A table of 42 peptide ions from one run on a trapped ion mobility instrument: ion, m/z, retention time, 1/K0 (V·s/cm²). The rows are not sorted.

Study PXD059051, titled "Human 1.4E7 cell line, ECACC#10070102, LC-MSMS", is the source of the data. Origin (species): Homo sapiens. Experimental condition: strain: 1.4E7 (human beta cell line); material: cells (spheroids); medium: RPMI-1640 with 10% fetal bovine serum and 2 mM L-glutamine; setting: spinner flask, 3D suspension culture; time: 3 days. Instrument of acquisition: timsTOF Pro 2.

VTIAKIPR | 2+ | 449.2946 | 14.2 min | 0.816
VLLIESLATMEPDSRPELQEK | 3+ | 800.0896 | 38.1 min | 1.000
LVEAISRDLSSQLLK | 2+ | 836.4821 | 33.2 min | 1.124
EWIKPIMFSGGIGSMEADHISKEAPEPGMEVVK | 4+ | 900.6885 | 35.3 min | 1.074
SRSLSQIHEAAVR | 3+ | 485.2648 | 10.1 min | 0.807
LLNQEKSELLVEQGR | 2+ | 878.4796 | 20.9 min | 1.096
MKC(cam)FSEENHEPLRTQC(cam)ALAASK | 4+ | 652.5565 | 15.1 min | 0.891
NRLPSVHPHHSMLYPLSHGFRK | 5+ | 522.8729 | 17.4 min | 0.855
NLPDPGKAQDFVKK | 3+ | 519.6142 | 17.5 min | 0.802
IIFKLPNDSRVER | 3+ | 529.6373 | 24.4 min | 0.804
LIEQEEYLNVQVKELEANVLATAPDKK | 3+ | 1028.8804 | 41.0 min | 1.193
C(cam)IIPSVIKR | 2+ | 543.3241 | 22.7 min | 0.877
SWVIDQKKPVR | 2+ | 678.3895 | 13.6 min | 0.950
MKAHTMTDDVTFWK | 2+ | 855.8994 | 24.4 min | 1.068
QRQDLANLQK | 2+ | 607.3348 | 9.4 min | 0.873
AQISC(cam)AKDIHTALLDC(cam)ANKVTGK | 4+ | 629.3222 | 26.5 min | 0.899
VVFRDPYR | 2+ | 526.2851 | 16.8 min | 0.859
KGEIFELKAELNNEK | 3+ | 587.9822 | 24.8 min | 0.883
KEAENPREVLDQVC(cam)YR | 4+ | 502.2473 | 22.5 min | 0.776
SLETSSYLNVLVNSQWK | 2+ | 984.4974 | 40.9 min | 1.233
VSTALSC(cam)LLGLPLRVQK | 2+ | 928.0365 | 40.9 min | 1.202
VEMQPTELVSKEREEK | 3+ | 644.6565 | 17.4 min | 0.874
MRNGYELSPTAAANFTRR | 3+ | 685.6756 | 22.3 min | 0.983
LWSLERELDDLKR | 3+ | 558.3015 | 34.1 min | 0.804
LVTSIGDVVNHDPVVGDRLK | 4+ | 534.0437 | 29.4 min | 0.834
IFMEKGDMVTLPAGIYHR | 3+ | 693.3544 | 32.1 min | 0.974
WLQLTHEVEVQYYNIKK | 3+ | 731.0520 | 32.2 min | 0.972
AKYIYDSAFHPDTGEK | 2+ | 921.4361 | 18.3 min | 1.105
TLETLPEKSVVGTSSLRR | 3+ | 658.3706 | 20.2 min | 0.939
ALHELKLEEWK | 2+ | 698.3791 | 22.7 min | 0.997
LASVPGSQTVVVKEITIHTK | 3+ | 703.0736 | 28.1 min | 0.959
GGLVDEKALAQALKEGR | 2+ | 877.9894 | 30.6 min | 1.181
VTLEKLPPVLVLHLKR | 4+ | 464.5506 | 33.0 min | 0.760
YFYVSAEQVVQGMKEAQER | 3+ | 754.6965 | 36.4 min | 0.999
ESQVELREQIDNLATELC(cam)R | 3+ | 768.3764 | 38.8 min | 0.974
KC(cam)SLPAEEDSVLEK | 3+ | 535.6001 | 17.8 min | 0.837
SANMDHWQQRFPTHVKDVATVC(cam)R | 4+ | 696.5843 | 21.0 min | 0.902
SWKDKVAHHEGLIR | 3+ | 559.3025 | 13.5 min | 0.819
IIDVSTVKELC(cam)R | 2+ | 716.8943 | 25.9 min | 1.030
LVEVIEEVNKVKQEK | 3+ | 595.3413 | 25.1 min | 0.857
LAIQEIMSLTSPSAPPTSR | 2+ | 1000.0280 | 40.4 min | 1.160
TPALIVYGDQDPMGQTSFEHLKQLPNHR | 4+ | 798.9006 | 31.7 min | 0.984